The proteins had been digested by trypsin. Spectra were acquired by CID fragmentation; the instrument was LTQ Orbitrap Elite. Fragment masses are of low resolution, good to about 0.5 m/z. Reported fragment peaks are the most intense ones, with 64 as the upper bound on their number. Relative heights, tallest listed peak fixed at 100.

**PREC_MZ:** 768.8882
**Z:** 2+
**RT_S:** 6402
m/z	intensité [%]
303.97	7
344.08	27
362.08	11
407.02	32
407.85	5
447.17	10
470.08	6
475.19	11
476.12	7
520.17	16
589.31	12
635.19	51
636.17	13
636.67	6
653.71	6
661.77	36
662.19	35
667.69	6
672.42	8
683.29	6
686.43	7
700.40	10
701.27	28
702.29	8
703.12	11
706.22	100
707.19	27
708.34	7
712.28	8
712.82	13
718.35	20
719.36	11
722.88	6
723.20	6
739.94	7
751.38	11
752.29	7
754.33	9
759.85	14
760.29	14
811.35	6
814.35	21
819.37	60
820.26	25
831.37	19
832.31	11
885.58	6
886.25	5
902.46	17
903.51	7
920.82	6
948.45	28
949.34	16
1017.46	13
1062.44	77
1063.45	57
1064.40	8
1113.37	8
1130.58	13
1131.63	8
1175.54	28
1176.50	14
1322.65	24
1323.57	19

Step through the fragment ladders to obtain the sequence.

At charge 2+, a precursor m/z of 768.8882 gives a neutral mass of 1535.762 Da.

y ladder as read from the C-terminus, with water plus a proton (19.018) as the base:
y2 303.97: +284.95 = a gap that could be E + R, or V + W
y3 407.02: +103.05 = C
y4 520.17: +113.15 = L/I
y5 635.19: +115.02 = D
y6 706.22: +71.03 = A
y7 819.37: +113.15 = L/I
y8 948.45: +129.08 = E
y9 1062.44: +113.99 = N
y10 1175.54: +113.10 = L/I
y11 1322.65: +147.11 = F
Gap between the last y ion and the whole peptide (MH+): 214.12 = a gap that could be D + V, or L/I + T

We read the b series from the N-terminus, starting from a proton (1.007):
b(n) 362.08: +361.07 = a stretch that the mass alone does not identify
b(n) 475.19: +113.11 = L/I
b(n) 589.31: +114.12 = N
b(n) 718.35: +129.04 = E
b(n) 831.37: +113.02 = L/I
b(n) 902.46: +71.09 = A
b(n) 1017.46: +115.00 = D
b(n) 1130.58: +113.12 = L/I
The whole peptide (MH+ - H2O) lies 388.18 above the last b ion, matching a stretch that the mass alone does not identify

Combined: <gap 214.12>FLNELADLC<gap 284.95>. These steps give only the mass of each gap. Each L may be isoleucine.

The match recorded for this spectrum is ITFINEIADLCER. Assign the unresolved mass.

214.12 = IT (calculated 214.132)
284.95 = ER (calculated 285.144)
Total: 1535.765 Da calculated, 1535.762 Da from the precursor.

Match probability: 0.99
Peak identities: [(303.97, "y2"), (344.08, "b3-H2O"), (362.08, "b3"), (407.02, "y3"), (407.85, "y3 13C"), (447.17, "a4"), (475.19, "b4"), (520.17, "y4"), (589.31, "b5"), (635.19, "y5"), (636.17, "y5 13C"), (661.77, "y11++"), (700.40, "b6-H2O"), (701.27, "b6-NH3"), (702.29, "b6-NH3 13C"), (706.22, "y6"), (707.19, "y6 13C"), (712.82, "y12++"), (718.35, "b6"), (719.36, "b6 13C"), (759.85, "p-H2O++"), (814.35, "b7-NH3"), (819.37, "y7"), (820.26, "y7 13C"), (831.37, "b7"), (832.31, "b7 13C"), (885.58, "b8-NH3"), (902.46, "b8"), (903.51, "b8 13C"), (948.45, "y8"), (949.34, "y8 13C"), (1017.46, "b9"), (1062.44, "y9"), (1063.45, "y9 13C"), (1130.58, "b10"), (1131.63, "b10 13C"), (1175.54, "y10"), (1176.50, "y10 13C"), (1322.65, "y11"), (1323.57, "y11 13C")]